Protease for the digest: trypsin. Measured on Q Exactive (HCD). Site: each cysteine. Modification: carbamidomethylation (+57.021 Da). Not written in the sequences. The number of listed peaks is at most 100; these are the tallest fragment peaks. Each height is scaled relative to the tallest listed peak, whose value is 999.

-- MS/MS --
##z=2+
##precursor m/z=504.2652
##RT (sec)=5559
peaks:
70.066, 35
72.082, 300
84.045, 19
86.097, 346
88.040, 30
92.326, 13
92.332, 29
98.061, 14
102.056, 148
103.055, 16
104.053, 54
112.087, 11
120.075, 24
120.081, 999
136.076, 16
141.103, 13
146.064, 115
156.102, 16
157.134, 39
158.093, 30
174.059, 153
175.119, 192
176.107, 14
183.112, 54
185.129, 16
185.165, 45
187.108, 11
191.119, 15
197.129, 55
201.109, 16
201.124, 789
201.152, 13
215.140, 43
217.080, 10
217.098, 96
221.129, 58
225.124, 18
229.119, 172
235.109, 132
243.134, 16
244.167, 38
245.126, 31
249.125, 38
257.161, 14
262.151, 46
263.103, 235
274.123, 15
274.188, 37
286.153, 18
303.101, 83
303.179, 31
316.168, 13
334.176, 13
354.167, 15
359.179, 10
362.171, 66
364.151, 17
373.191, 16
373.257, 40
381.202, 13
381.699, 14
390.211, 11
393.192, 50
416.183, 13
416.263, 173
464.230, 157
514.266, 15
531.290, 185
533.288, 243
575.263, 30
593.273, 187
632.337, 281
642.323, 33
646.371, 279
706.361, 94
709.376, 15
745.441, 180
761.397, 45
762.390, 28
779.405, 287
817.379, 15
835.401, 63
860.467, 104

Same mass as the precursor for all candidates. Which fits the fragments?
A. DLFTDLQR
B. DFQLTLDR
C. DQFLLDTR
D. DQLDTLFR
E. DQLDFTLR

Answer: A
Totals of matched b and y ions: 8 for A, 2 for B, 1 for C, 1 for D and 1 for E.

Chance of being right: 0.99
Ion assignments:
84.05	immonium Q-NH3
86.10	immonium L/I
88.04	a1+
112.09	immonium R-NH3
120.08	immonium F
158.09	y1-NH3+
175.12	y1+
201.12	a2+
221.13	int FT-CO
229.12	b2+
249.13	int FT
286.15	y2-NH3+
303.18	y2+
364.15	int FTD
381.20	y6-H2O++
390.21	y6++
416.26	y3+
514.27	y4-NH3+
531.29	y4+
632.34	y5+
761.40	y6-H2O+
779.41	y6+